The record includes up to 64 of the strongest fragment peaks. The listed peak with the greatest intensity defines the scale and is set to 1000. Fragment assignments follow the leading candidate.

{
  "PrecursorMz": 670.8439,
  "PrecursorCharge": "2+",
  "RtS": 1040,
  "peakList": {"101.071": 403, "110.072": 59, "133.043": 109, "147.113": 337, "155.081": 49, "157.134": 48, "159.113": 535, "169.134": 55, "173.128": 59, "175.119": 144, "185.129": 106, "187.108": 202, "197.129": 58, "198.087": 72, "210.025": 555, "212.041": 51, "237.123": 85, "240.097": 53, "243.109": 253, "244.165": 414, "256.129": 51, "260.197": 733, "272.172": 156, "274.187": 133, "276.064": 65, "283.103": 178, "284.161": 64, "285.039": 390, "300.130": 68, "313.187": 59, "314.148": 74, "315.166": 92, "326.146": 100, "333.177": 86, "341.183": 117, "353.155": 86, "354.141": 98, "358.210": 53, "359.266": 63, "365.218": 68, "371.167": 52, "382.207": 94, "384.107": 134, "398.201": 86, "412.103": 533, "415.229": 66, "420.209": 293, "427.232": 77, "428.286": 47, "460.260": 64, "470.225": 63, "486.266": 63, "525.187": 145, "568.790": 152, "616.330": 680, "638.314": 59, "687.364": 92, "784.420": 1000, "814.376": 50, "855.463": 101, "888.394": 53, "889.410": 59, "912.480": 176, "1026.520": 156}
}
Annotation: 147.113 (y1 +K); 333.177 (y3 +GE); 420.209 (y4 +S); 616.330 (y6 +PV); 687.364 (y7 +A); 784.420 (y8 +P); 855.463 (y9 +A); 912.480 (y10 +G); 1026.520 (y11 +N); 187.108 (b2 +SV); 315.166 (b3 +Q); 568.790 (y12-H2O^2); 159.113 (a2); 243.109 (int(NGA)); 284.161 (int(PVS)); 300.130 (int(QNG)); 341.183 (int(PVSG)); 365.218 (int(PAPV)); 371.167 (int(QNGA)); 470.225 (int(PVSGE)); 101.071 (imm(Q))
Top candidate: SVQNGAPAPVSGEK
Probability: 0.99
Other candidates: none in contention
Mods: none
Elemental formula: C56H93N17O21
Calculated monoisotopic mass: 1339.6732 Da
Precursor error: +0.0 ppm
Intensity explained: 47%
Cleavages seen: 10 of 13
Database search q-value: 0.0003
Source protein: Collagen alpha-3(VI) chain (COL6A3, A0A8I3Q026)
Position in protein: 1015-1028
Order not shown by the fragments: S1-V2, P9-V10, G12-E13

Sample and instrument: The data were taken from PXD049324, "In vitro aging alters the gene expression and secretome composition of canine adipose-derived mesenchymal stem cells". Origin (species): Canis lupus familiaris. Experimental condition: strain: adipose-derived mesenchymal stem cells; material: secretome (conditioned culture medium); health: healthy donor; medium: serum-free DMEM low glucose, 48 h; extract: TCA/deoxycholate protein precipitation, trypsin digest. The digest was prepared with trypsin. The spectra were recorded on Q Exactive Plus.